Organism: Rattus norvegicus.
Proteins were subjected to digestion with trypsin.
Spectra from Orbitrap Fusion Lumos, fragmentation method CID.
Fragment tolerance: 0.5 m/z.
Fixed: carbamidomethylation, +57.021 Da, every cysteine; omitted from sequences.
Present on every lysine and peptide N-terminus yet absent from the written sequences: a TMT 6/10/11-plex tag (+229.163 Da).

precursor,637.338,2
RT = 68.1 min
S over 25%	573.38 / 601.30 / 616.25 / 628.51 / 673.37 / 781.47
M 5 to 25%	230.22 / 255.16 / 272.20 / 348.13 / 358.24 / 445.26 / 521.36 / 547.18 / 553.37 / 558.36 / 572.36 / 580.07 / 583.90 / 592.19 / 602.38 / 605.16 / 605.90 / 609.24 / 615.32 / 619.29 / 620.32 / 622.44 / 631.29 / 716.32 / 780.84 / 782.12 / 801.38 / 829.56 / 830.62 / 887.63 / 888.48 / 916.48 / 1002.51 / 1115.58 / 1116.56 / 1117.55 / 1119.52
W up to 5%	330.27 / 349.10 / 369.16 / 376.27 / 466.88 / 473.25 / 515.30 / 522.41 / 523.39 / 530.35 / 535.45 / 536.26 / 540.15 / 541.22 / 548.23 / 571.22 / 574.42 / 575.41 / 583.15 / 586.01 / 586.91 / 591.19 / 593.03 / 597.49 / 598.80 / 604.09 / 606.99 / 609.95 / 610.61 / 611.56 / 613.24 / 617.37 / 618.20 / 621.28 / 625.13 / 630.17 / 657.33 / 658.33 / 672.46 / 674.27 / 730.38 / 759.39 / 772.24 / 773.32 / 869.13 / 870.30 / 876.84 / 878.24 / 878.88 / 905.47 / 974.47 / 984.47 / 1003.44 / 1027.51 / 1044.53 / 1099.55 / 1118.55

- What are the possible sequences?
  QSLDGASNPR (prob. 0.99)

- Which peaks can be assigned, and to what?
  601.30 → y6
673.37 → b4
628.51 → prec-H2O++
916.48 → y9
1002.51 → b8
358.24 → b1
829.56 → y8
445.26 → b2
801.38 → b6
888.48 → b7
716.32 → y7
602.38 → y6 13C
255.16 → y2-NH3
558.36 → b3
272.20 → y2
330.27 → a1
530.35 → a3
730.38 → b5
1099.55 → b9
984.47 → b8-H2O
674.27 → b4 13C
473.25 → y4
369.16 → y3-NH3
1003.44 → b8 13C

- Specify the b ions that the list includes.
  b1, b2, b3, b4, b5, b6, b7, b8 and b9.

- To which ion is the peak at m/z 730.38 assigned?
  The peak at m/z 730.38 comes from b5, that is, the first 5 residues (QSLDG), charge 1+.

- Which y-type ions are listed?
  y2, y4, y6, y7, y8 and y9.